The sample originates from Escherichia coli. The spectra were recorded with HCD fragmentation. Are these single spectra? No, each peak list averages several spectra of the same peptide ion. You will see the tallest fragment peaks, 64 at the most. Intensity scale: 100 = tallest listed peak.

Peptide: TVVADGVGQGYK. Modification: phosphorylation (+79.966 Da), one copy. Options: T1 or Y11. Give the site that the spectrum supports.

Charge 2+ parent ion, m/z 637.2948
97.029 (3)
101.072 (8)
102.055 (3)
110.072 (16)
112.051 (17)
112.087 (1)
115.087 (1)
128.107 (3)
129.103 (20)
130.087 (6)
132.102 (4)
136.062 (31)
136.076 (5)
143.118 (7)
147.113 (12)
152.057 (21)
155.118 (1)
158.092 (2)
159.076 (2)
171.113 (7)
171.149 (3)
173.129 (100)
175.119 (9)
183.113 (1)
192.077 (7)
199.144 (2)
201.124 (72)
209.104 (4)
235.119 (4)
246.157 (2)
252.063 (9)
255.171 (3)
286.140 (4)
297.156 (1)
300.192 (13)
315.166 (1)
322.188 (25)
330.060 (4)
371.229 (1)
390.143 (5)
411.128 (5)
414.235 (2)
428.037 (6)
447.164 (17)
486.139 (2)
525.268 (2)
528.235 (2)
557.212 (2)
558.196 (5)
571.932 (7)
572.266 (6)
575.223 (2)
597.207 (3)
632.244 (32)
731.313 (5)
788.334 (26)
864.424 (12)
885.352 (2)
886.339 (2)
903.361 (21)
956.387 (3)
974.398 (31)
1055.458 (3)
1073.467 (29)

Y11 is the modified position, so the peptide reads TVVADGVGQGY[+79.9663]K. Y11 accounts for b2 at 201.124, y5 at 632.244 and y9 at 974.398, which T1 cannot do.

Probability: 99%
Peak annotations: 101.07 (immonium Q), 129.10 (y1-H2O), 130.09 (y1-NH3), 136.08 (immonium Y), 143.12 (int VA-CO), 147.11 (y1), 171.11 (int VA), 171.15 (int VV-CO), 173.13 (a2), 183.11 (b2-H2O), 199.14 (int VV), 201.12 (b2), 286.14 (int VAD), 300.19 (b3), 371.23 (b4), 390.14 (y2), 447.16 (y3), 486.14 (int GQGY[+79.9663]), 525.27 (b6-H2O), 528.24 (y10-H2O++), 557.21 (y4-H2O), 558.20 (y4-NH3), 575.22 (y4), 632.24 (y5), 731.31 (y6), 788.33 (y7), 885.35 (y8-H2O), 886.34 (y8-NH3), 903.36 (y8), 956.39 (y9-H2O), 974.40 (y9), 1055.46 (y10-H2O), 1073.47 (y10)